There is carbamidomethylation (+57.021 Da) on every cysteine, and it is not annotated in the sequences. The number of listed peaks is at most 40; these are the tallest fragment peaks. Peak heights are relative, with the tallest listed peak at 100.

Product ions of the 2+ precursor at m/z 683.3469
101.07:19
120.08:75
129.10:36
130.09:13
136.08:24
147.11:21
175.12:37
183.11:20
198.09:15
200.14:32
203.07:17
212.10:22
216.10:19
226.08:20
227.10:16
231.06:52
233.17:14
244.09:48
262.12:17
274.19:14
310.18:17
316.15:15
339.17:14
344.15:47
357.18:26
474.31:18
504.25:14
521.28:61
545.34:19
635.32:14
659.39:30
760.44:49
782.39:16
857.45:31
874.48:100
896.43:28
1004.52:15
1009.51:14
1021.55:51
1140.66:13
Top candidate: QDLLNFNPNYK (high)
Modifications: none
Formula: C62H92N16O19
Calculated mass: 1364.6725 Da
Precursor mass error: +5.0 ppm
Bonds covered: 8 of 10
Protein match: Large ribosomal subunit protein mL49 (IMG2, A0A1D8PM86)
Protein positions: 82-92
Organism: Candida albicans
Precursor neutral mass: 1364.679 Da
Order not fixed by the main ion series: Q1-D2, P8-N9
Fragment ions:
101.07:19 (a1+)
120.08:75 (F immonium)
129.10:36 (y1-H2O+)
130.09:13 (y1-NH3+)
136.08:24 (Y immonium)
147.11:21 (y1+)
175.12:37 (?)
183.11:20 (?)
198.09:15 (?)
200.14:32 (?)
203.07:17 (?)
212.10:22 (?)
216.10:19 (a2+)
226.08:20 (b2-H2O+)
227.10:16 (?)
231.06:52 (?)
233.17:14 (?)
244.09:48 (b2+)
262.12:17 (?)
274.19:14 (?)
310.18:17 (y2+)
316.15:15 (?)
339.17:14 (b3-H2O+)
344.15:47 (?)
357.18:26 (b3+)
474.31:18 (?)
504.25:14 (y4-NH3+)
521.28:61 (y4+)
545.34:19 (?)
635.32:14 (y5+)
659.39:30 (?)
760.44:49 (?)
782.39:16 (y6+)
857.45:31 (?)
874.48:100 (?)
896.43:28 (y7+)
1004.52:15 (?)
1009.51:14 (y8+)
1021.55:51 (?)
1140.66:13 (?)
Probable co-eluting peptide: DDLFNTNASIVR, charge 2, m/z 682.85; its peaks: 175.12 [y1+] | 231.06 [b2+] | 274.19 [y2+] | 344.15 [b3+] | 474.31 [y4+] | 545.34 [y5+] | 659.39 [y6+] | 760.44 [y7+] | 874.48 [y8+] | 1021.55 [y9+]

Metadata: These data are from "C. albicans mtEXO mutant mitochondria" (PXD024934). The sample analysed here came from Candida albicans. enzyme=trypsin. How were the spectra acquired? On LTQ Orbitrap Elite, using HCD.